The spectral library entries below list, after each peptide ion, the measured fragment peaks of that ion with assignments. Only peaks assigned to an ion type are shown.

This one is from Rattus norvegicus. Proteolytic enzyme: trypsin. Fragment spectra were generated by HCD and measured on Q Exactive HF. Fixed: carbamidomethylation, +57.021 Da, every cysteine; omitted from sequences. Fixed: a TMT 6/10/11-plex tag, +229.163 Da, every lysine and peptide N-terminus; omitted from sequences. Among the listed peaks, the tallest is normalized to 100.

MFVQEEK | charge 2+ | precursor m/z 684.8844
101.071 16 imm. Q
102.055 9 imm. E
120.081 13 imm. F
230.171 97 intact tag
361.211 14 b1
376.276 100 y1
675.880 10 p-H2O++
993.487 17 b6
1008.555 14 y6
P(correct): 0.85